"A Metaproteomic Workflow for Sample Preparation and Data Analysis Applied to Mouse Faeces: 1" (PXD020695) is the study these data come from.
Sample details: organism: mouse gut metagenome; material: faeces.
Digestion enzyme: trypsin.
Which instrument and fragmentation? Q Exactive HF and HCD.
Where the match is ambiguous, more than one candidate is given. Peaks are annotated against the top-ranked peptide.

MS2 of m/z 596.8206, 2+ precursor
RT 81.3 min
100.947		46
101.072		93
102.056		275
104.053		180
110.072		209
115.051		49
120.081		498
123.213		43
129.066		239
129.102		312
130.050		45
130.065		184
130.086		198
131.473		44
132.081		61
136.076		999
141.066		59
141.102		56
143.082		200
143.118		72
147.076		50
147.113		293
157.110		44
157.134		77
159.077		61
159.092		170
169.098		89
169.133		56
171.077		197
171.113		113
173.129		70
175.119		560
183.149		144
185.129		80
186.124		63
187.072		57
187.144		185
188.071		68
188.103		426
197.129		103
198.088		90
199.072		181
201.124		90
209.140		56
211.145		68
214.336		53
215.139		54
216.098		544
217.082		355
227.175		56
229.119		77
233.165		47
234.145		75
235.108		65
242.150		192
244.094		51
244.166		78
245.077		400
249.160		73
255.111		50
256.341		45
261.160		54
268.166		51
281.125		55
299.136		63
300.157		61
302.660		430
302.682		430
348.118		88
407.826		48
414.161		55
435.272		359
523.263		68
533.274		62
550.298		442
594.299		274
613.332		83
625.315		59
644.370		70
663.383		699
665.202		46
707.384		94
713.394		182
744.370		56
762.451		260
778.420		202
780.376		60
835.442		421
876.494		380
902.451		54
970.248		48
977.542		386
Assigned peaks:
  175.119 y1+ +R
  435.272 y3+ +FL
  550.298 y4+ +D
  663.383 y5+ +I
  762.451 y6+ +V
  876.494 y7+ +N
  977.542 y8+ +T
  216.098 b2+ +NT
  157.110 y1-H2O+
  533.274 y4-NH3+
  198.088 b2-H2O+
  199.072 b2-NH3+
  299.136 b3-H2O+
  414.161 b4-NH3+
  188.103 a2+
  120.081 imm. F
Top hit: NTTNVIDFLR
Match confidence: 0.99
Modified residues: none; Chemical formula: C52H85N15O17; Precursor error: +1.6 ppm; Intensity explained: 33%; Bonds covered: 7 of 9; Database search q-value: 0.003; Neutral mass: 1191.627 Da; Stretches of unproven order: N1-T2, F8-L9